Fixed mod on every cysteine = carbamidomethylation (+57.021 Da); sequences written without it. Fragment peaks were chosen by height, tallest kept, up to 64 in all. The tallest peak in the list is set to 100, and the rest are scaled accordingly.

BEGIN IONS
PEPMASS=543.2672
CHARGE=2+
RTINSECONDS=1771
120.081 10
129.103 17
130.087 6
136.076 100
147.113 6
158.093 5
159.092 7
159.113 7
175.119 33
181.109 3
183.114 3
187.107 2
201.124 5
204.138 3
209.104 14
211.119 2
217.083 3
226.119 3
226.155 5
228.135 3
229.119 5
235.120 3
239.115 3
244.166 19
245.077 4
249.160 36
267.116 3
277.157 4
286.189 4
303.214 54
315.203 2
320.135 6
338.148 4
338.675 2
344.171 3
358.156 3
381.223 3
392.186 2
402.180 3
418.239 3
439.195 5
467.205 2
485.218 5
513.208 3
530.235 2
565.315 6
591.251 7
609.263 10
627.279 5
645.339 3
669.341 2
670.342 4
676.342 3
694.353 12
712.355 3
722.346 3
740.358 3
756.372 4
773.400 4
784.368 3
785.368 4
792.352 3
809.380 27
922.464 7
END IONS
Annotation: imm Y at 136.076; y2 at 303.214; a2 at 249.160; y1 at 175.119; y6 at 809.380; y5 at 694.353; imm F at 120.081; y7 at 922.464; y4 at 565.315; y1-NH3 at 158.093; int. LD at 229.119; int. LD-CO at 201.124; int. DE at 245.077; y2-NH3 at 286.189; b2 at 277.157; y5-H2O at 676.342; y6-NH3 at 792.352; int. DE-CO at 217.083; y3 at 418.239; b3 at 392.186; y5-H2O^2 at 338.675
Peptide call: YLDEFDKR
How sure: near certain
Elemental formula: C49H72N12O16 | Matched intensity: 61% | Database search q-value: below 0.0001 | Species: Proteus mirabilis | Precursor neutral mass: 1084.520 Da
Probable second peptide in the scan: HAETSTLIQYTHPK [z=3] - y1 at 147.113; b2 at 209.104; y2 at 244.166; b3 at 338.148; y3 at 381.223; b4 at 439.195; b6 at 627.279; y5 at 645.339; b7 at 740.358; y6 at 773.400

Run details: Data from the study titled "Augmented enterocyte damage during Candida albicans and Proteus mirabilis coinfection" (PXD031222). Organisms in this study: Candida albicans and Proteus mirabilis HI4320. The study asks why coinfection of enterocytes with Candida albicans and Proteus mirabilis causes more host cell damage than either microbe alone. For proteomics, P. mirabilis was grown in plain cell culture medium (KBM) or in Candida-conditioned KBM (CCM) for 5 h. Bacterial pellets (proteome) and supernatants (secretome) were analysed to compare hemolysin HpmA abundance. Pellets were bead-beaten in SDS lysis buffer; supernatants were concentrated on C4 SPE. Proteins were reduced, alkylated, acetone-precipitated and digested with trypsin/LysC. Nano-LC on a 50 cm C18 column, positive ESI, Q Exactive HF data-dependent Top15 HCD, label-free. Sample conditions: strain: HI4320; medium: KBM cell culture medium; treatment: none (unconditioned medium); time: 5 h. Cleaved with trypsin. Spectrometer: Q Exactive HF.